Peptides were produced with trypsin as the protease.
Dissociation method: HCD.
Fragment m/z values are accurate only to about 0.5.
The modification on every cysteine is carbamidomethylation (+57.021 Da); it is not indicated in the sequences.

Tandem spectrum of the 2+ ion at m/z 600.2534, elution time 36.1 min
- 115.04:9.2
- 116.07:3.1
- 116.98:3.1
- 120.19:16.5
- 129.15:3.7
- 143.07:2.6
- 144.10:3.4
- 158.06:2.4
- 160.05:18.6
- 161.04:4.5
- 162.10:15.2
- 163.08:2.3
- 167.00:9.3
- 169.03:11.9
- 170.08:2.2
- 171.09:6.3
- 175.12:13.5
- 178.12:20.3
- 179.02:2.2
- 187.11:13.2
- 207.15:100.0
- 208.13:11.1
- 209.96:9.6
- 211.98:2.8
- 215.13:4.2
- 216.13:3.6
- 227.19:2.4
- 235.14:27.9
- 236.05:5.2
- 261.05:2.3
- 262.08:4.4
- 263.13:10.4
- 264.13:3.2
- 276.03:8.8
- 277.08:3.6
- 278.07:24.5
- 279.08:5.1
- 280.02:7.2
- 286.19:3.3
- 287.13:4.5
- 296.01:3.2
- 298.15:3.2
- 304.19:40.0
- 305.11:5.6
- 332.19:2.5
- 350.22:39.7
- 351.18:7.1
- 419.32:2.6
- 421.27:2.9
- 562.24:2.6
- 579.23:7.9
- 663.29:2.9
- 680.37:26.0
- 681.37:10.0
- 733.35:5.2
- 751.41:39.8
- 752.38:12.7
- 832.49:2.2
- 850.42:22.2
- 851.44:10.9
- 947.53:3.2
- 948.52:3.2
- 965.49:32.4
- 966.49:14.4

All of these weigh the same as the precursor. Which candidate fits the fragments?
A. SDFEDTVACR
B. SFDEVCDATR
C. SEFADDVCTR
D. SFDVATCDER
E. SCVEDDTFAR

Best fit: D
Matching b and y ions: 3 for A, 6 for B, 2 for C, 10 for D and 2 for E.

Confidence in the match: very strong, 99%
Fragment annotation: 207.15 a2+ | 304.19 y2+ | 751.41 y6+ | 350.22 b3+ | 965.49 y8+ | 235.14 b2+ | 680.37 y5+ | 850.42 y7+ | 120.19 imm F | 966.49 y8+ 13C | 175.12 y1+ | 752.38 y6+ 13C | 851.44 y7+ 13C | 681.37 y5+ 13C | 579.23 y4+ | 351.18 b3+ 13C | 733.35 y6-H2O+ | 287.13 y2-NH3+ | 286.19 y2-H2O+ | 947.53 y8-H2O+ | 421.27 a4+ | 663.29 y5-NH3+ | 562.24 y4-NH3+ | 419.32 y3+ | 332.19 b3-H2O+ | 158.06 y1-NH3+ | 832.49 y7-H2O+